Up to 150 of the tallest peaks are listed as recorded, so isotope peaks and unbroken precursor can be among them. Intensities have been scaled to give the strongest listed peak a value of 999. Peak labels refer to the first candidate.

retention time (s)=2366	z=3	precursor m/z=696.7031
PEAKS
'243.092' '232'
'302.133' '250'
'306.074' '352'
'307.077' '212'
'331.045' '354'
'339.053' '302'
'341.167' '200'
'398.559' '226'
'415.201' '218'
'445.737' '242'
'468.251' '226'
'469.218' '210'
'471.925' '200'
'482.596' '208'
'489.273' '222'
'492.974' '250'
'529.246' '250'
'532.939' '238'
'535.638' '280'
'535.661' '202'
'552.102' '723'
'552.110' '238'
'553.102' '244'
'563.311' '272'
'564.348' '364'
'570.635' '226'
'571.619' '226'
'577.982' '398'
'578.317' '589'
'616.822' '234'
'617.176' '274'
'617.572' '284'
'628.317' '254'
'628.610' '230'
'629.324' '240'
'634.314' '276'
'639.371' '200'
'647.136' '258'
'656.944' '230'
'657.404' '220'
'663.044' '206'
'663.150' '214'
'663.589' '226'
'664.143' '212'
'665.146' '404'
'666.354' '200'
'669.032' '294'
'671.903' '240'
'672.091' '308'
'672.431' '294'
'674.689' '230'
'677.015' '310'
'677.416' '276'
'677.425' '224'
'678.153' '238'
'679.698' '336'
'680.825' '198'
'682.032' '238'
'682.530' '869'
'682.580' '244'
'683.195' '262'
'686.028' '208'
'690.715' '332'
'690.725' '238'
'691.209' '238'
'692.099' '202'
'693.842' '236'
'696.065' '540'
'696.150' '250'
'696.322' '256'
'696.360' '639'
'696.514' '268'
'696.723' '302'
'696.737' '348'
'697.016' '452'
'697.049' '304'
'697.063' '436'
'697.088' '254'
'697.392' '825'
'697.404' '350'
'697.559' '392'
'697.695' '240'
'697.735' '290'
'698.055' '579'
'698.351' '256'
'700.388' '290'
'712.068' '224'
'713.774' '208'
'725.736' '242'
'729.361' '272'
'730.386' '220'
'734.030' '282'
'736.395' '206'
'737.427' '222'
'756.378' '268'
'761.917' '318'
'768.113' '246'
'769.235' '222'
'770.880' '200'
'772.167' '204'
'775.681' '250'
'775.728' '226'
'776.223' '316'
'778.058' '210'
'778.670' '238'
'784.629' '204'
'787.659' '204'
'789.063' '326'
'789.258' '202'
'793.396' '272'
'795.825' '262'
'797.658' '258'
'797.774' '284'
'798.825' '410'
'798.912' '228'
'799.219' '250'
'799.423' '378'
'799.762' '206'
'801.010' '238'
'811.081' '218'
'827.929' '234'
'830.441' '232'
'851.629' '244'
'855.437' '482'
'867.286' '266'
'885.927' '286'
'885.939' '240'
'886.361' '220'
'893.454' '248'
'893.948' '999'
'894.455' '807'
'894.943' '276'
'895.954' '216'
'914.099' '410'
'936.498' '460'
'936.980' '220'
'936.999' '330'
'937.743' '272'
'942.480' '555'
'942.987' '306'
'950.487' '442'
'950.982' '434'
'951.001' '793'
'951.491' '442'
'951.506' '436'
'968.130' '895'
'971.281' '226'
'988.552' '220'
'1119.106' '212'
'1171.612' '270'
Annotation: 415.201 = b3; 529.246 = b4; 563.311 = y12++; 628.317 = b5; 729.361 = b6; 730.386 = y8; 893.948 = b17++; 894.455 = b17++ isotope; 950.487 = b18++; 950.982 = b18++ isotope; 951.491 = b18++ 2nd isotope
ID: (ac)-MLQNVTPHKLPGEGNAGLLG [fairly confident]
Modified residues: acetylation on the N-terminus
Formula: C91H150N26O28S
Mass error: +2.0 ppm
Explained intensity: 10%
From protein: Bromodomain-containing protein 2 (Brd2, Q7JJ13)
Location: 1-20
Measured neutral mass: 2087.087 Da
Residues whose order the peaks leave open: M1-Q3, P7-H8, K9-G12, E13-G17, L19-G20

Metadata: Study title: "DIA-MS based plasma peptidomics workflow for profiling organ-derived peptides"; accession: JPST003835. This sample is of Mus musculus origin. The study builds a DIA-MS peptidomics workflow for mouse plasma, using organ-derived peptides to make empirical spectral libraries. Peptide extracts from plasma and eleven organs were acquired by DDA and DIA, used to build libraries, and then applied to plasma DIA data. Was there a digestion step? No, the peptides were measured without protease treatment. Acquisition was done on timsTOF HT.